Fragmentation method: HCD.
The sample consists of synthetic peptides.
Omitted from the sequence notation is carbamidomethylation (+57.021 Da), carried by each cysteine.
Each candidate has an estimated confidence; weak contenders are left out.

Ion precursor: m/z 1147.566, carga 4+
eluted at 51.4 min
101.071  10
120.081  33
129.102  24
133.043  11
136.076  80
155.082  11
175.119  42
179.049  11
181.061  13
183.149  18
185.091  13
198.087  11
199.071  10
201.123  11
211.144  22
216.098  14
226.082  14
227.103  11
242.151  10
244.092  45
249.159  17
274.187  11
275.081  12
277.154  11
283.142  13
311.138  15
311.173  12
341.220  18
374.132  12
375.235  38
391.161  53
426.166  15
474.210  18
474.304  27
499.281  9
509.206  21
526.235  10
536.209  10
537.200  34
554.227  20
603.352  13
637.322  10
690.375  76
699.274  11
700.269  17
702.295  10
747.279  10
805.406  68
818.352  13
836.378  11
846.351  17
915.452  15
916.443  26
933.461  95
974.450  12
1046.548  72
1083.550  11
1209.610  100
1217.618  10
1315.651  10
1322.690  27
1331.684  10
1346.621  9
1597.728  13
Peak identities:
mz,ion
175.12,y1
274.19,y2
375.24,y3
474.30,y4
603.35,y5
690.38,y6
805.41,y7
933.46,y8
1046.55,y9
1209.61,y10
1322.69,y11
244.09,b2
391.16,b3
554.23,b4
915.45,b15^2+
916.44,y8-NH3
226.08,b2-H2O
374.13,b3-NH3
536.21,b4-H2O
537.20,b4-NH3
699.27,b5-H2O
700.27,b5-NH3
846.35,b6-H2O
101.07,a1
216.10,a2
185.09,PS internal
201.12,SL internal
227.10,PE internal
242.15,LQ internal
249.16,IY-CO internal
275.08,NC internal
277.15,IY internal
283.14,FY-CO internal
311.14,FY internal
426.17,DFY internal
120.08,Imm-F
133.04,Imm-C(cam)
136.08,Imm-Y
Peptide call: QDFYYFPSVSKLKPENYENVQSLLTNCIYLQDSEVTVR, probability 0.90
Mods: only the fixed ones; Molecular formula: C207H312N50O66S; Cleavages seen: 15 of 37; Measured neutral mass: 4586.235 Da; Order not fixed by the main ion series: Q1-D2, Y5-E15, N16-C27